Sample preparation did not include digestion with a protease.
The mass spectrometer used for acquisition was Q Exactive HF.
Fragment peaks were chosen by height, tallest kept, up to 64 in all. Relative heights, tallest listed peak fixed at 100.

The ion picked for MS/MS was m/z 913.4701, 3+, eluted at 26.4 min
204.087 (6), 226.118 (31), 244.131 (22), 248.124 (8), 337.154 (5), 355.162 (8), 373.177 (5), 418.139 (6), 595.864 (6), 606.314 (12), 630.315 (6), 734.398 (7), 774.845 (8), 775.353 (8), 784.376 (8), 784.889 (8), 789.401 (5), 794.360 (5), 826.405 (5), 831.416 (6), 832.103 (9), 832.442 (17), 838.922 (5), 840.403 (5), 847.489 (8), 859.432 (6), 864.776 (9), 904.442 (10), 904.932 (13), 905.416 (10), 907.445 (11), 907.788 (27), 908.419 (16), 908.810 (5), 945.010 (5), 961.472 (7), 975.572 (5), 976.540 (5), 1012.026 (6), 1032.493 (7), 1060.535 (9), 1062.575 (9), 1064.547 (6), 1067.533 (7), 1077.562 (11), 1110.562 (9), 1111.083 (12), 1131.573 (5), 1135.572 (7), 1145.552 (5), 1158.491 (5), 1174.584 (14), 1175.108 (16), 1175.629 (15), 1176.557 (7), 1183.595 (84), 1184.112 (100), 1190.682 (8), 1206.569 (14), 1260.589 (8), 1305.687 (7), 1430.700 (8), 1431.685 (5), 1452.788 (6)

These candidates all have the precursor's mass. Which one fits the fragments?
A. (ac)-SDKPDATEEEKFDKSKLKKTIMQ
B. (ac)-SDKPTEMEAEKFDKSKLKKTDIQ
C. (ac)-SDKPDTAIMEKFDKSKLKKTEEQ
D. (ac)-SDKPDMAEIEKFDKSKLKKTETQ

Choice D, (ac)-SDKPDMAEIEKFDKSKLKKTETQ.

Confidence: 98%
Labelled peaks:
* 248.124 = y2
* 355.162 = b3-H2O
* 373.177 = b3
* 595.864 = y10++
* 606.314 = y5
* 734.398 = y6
* 774.845 = b13++
* 775.353 = b13++ M+1
* 832.103 = y21+++
* 832.442 = y21+++ M+1
* 847.489 = y7
* 907.788 = p-NH3+++
* 975.572 = y8
* 976.540 = y16++
* 1077.562 = y18++
* 1158.491 = b10
* 1175.108 = y20-NH3++
* 1183.595 = y20++
* 1452.788 = y12